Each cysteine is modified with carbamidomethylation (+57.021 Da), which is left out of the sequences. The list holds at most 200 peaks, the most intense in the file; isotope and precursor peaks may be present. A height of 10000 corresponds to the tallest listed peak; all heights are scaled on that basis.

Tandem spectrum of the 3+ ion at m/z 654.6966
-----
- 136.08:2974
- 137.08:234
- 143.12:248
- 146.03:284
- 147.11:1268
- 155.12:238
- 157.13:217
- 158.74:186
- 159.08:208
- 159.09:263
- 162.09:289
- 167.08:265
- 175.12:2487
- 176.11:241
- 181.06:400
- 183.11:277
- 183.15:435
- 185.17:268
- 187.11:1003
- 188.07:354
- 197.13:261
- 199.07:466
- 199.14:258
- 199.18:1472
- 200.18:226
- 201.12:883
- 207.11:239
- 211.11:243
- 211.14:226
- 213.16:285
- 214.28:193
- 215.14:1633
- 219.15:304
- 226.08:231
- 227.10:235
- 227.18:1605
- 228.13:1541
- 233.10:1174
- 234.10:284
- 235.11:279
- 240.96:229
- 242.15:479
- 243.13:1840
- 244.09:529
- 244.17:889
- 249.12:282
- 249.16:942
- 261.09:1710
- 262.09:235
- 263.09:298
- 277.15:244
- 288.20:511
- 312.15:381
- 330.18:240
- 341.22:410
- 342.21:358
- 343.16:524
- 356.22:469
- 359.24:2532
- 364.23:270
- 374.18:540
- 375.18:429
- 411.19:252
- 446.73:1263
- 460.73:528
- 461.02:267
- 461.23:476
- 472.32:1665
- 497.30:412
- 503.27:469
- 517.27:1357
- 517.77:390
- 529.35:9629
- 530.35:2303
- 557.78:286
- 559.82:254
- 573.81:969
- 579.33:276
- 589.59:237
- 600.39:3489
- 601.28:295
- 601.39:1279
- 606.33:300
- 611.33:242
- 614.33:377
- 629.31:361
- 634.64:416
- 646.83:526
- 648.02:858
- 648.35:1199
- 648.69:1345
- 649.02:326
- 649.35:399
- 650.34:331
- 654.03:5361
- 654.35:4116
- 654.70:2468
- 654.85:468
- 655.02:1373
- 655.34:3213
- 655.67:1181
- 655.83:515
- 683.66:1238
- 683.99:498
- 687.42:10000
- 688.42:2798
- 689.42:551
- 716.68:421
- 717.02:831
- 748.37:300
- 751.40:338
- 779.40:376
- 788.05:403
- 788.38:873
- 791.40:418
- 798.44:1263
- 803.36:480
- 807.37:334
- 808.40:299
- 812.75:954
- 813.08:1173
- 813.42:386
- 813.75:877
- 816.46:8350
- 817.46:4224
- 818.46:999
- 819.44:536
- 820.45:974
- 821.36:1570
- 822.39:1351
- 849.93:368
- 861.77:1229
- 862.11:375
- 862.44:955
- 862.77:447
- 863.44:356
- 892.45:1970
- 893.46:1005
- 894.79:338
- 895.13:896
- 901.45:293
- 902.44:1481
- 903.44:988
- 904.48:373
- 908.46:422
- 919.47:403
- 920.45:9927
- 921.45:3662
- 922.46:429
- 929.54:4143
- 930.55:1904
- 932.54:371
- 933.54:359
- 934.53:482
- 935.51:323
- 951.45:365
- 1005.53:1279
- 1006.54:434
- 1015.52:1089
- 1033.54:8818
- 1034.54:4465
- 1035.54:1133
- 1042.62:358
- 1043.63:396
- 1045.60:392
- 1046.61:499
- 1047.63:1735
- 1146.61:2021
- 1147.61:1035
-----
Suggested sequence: Q[Deamidated]ISRDYGVLLESAGIALR
Confidence in the match: 0.98
Alternatives: n/a
Chemical formula: C86H144N24O28; Monoisotopic mass: 1961.0582 Da; Error: +5.0 ppm; Share of listed intensity explained: 63%; Bond coverage: 13 of 17; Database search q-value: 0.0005; From protein: Thioredoxin-dependent peroxide reductase, mitochondrial (Prdx3, P20108); Position in protein: 168-185; Observed mass: 1961.068 Da; Stretches of unproven order: Q1-I2, S3-D5, Y6-G7
Matched peaks: 136.08 is immonium Y, 137.08 is immonium Y isotope, 159.08 is internal SA, 175.12 is y1, 183.11 is internal IS-18, 185.17 is internal VL-28, 199.18 is internal LL-28, 200.18 is internal LL-28 isotope, 201.12 is internal IS, 213.16 is internal VL, 215.14 is a2, 227.18 is internal LL, 242.15 is internal AGI, 243.13 is b2, 288.20 is y2, 312.15 is b3-18, 342.21 is y3-17, 356.22 is internal LLE, 359.24 is y3, 374.18 is b6-17(2+), 411.19 is b7(2+), 460.73 is b8(2+), 461.23 is b8(2+) isotope, 472.32 is y4, 517.27 is b9(2+), 517.77 is b9(2+) isotope, 529.35 is y5, 530.35 is y5 isotope, 573.81 is b10(2+), 600.39 is y6, 601.28 is b5, 601.39 is y6 isotope, 654.70 is precursor(3+), 687.42 is y7, 688.42 is y7 isotope, 689.42 is y7 2nd isotope, 798.44 is y8-18, 803.36 is b7-18, 816.46 is y8, 817.46 is y8 isotope, 818.46 is y8 2nd isotope, 892.45 is a8, 893.46 is a8 isotope, 902.44 is b8-18, 903.44 is b8-18 isotope, 920.45 is b8, 921.45 is b8 isotope, 929.54 is y9, 930.55 is y9 isotope, 1005.53 is a9, 1006.54 is a9 isotope, 1015.52 is b9-18, 1033.54 is b9, 1034.54 is b9 isotope, 1035.54 is b9 2nd isotope, 1042.62 is y10, 1043.63 is y10 isotope, 1146.61 is b10, 1147.61 is b10 isotope

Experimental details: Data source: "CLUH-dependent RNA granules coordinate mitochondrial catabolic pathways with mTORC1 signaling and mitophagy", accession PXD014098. Organism of origin: Mus musculus. Sample conditions: material: primary hepatocytes; genotype: liver-specific Cluh knockout. Digested with trypsin. Fragment spectra were generated by HCD and measured on Q Exactive.